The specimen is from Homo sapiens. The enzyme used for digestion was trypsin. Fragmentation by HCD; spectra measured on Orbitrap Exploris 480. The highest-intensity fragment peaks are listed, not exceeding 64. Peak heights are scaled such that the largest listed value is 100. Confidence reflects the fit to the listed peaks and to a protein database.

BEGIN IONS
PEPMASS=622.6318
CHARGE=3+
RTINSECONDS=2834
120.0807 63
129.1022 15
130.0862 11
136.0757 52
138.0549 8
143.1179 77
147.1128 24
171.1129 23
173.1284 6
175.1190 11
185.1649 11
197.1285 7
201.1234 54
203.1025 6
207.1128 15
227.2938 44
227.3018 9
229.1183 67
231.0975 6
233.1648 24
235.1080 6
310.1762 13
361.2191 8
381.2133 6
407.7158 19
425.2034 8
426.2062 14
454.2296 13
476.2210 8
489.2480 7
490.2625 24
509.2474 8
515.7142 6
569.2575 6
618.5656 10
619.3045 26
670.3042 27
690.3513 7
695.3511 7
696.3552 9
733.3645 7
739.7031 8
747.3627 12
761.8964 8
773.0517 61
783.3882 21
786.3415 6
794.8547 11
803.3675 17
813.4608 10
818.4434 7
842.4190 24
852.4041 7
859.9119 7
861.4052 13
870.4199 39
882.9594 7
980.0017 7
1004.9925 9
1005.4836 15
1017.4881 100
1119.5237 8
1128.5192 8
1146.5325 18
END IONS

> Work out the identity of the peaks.
175.1190 y(1) +R, 361.2191 y(3) +SV, 490.2625 y(4) +E, 619.3045 y(5) +E, 747.3627 y(6) +Q, 861.4052 y(7) +N, 803.3675 y(12) 2+, 859.9119 y(13) 2+ +L, 695.3511 b(5), 842.4190 b(6) +F, 1005.4836 b(7) +Y, 1119.5237 b(8) +N, 794.8547 y(12)-NH3 2+, 233.1648 a(2), 120.0807 Imm-F, 136.0757 Imm-Y

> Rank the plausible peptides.
FLDRYFYNQEESVR
Reliability: 0.99
Likely also present: VEFSLTDYGSK/2 at m/z 623.30, with 147.1128 y(1), 229.1183 b(2), 454.2296 y(4), 569.2575 y(5), 670.3042 y(6), 783.3882 y(7), 870.4199 y(8), 1017.4881 y(9), 1146.5325 y(10)